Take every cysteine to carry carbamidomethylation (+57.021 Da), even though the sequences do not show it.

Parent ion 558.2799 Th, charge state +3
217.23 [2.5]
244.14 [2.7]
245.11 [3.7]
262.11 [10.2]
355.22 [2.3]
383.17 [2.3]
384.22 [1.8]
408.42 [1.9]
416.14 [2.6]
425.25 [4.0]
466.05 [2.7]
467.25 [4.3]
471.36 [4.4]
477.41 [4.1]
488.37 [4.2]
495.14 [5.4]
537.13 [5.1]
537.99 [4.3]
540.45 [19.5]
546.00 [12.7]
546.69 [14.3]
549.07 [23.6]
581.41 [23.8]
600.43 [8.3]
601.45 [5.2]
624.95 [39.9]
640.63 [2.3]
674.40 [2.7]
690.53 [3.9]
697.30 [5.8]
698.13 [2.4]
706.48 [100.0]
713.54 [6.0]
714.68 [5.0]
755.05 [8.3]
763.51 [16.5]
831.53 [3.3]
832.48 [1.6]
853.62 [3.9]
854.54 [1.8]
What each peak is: 600.43 y(5), 581.41 y(10) 2+, 624.95 y(11) 2+ +S, 763.51 y(13) 2+ +NY, 425.25 b(3) +FNY, 495.14 b(4)-NH3, 262.11 y(2) or b(2), 706.48 y(12) 2+ or b(12) 2+, 755.05 b(13)-H2O 2+ or y(13)-NH3 2+
Rank 1: FNYSSVM[Oxidation]EVPKIDK (prob. 0.99)
Modifications: oxidation on M7; Molecular formula: C75H117N17O24S; Intensity explained: 57%; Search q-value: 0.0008; From protein: Large ribosomal subunit protein uL5 (rplE, A6QJ80); Precursor neutral mass: 1671.818 Da; Order not fixed by the main ion series: N2-Y3, S5-V9, P10-K14

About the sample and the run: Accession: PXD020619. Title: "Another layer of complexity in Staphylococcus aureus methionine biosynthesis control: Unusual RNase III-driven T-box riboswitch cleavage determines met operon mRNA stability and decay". Sample from Staphylococcus aureus subsp. aureus str. Newman. Sample details: strain: Newman; material: cells; medium: chemically defined medium without methionine; treatment: methionine addition after methionine deprivation; dose: 10 mM methionine. The peptides come from proteins digested with trypsin. Fragment masses are of low resolution, good to about 0.5 m/z.